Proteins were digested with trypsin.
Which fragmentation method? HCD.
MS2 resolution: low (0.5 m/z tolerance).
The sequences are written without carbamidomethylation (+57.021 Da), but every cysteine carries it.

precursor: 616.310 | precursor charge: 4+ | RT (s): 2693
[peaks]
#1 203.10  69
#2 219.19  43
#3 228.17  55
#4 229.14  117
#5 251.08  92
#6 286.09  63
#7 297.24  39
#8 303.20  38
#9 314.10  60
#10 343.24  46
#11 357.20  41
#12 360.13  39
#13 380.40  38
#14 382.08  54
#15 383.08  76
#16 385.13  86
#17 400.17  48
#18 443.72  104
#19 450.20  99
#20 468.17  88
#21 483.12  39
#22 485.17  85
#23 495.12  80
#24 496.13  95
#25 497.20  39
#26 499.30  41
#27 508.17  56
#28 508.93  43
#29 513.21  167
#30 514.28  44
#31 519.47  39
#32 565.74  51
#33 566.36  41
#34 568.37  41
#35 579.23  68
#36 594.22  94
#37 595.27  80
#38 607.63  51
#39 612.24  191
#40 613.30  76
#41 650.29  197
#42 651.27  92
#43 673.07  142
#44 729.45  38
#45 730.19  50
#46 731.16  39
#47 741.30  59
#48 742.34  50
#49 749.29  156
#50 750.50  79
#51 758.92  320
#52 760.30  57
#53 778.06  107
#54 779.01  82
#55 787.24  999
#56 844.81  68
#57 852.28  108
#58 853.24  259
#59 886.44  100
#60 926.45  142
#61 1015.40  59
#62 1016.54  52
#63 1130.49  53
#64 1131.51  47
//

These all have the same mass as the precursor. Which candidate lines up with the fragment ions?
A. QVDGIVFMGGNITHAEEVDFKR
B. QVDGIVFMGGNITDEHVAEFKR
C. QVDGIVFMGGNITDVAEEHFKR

Select B (QVDGIVFMGGNITDEHVAEFKR). Matching b and y ions: 19 for A, 24 for B and 20 for C.

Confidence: 0.99
Peak assignments: 228.17 = b2; 286.09 = y2-17; 303.20 = y2; 382.08 = b4-18; 383.08 = b4-17; 400.17 = b4; 443.72 = y7^2+; 450.20 = y3; 485.17 = a5; 496.13 = b5-17; 497.20 = b5-17 isotope; 508.17 = y8^2+; 513.21 = b5; 514.28 = b5 isotope; 565.74 = y9^2+; 579.23 = y4; 594.22 = b6-18; 612.24 = b6; 613.30 = b6 isotope; 650.29 = y5; 651.27 = y5 isotope; 673.07 = y11^2+; 741.30 = b7-18; 749.29 = y6; 787.24 = y14^2+; 852.28 = y15^2+; 886.44 = y7; 926.45 = y16^2+; 1015.40 = y8; 1130.49 = y9; 1131.51 = y9 isotope